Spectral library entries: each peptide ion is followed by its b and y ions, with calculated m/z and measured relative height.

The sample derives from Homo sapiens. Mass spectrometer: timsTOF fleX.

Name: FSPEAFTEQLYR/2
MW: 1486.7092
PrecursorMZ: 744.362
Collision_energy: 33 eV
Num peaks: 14
338.1823 89 y2
451.2664 71 y3
461.2031 49 b4
532.2402 57 b5
579.3250 16 y4
679.3086 32 b6
708.3675 100 y5
780.3563 48 b7
809.4152 89 y6
909.3989 12 b8
956.4836 63 y7
1027.5208 36 y8
1156.5634 68 y9
1253.6161 15 y10

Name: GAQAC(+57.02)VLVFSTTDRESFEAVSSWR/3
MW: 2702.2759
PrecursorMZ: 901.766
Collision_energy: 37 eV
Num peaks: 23
257.1244 44 b3
328.1616 22 b4
488.1922 95 b5
535.2623 78 y4
587.2606 88 b6
700.3447 52 b7
705.3679 17 y6
799.4131 43 b8
834.4105 38 y7
835.8921 52 y14++
861.9094 58 b16++
879.4081 36 y15++
946.4815 26 b9
952.9423 66 y16++
981.4789 44 y8
1002.4765 60 y17++
1033.5135 21 b10
1059.0186 100 y18++
1068.5109 19 y9
1108.5527 48 y19++
1188.5681 38 y20++
1224.0867 72 y21++
1288.1160 50 y22++

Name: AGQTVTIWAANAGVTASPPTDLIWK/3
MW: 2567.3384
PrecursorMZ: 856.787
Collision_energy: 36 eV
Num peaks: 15
358.1721 67 b4
485.2738 83 y8++
558.2882 42 b6
671.3723 49 b7
728.3958 55 y14++
775.4349 45 y6
785.4172 80 y15++
857.4516 24 b8
872.4876 12 y7
949.4940 75 y18++
969.5404 100 y8
999.5258 92 b10
1056.5598 63 y20++
1056.5724 63 y9
1127.6095 56 y10

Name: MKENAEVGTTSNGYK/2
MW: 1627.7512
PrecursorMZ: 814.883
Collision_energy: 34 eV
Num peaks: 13
367.1976 95 y3
389.1853 95 b3
481.2405 63 y4
503.2282 93 b4
568.2725 93 y5
669.3203 92 y6
703.3079 85 b6
802.3763 85 b7
827.3894 69 y8
926.4578 88 y9
1055.5004 100 y10
1319.5896 22 b13
1369.6230 19 y13

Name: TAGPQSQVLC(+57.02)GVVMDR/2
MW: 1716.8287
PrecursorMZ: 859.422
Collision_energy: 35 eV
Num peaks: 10
455.2249 72 b5
520.2548 98 y4
670.3155 100 b7
676.3447 82 y6
769.3839 52 b8
836.3753 35 y7
949.4594 82 y8
1048.5278 93 y9
1176.5864 15 y10
1198.5885 17 b12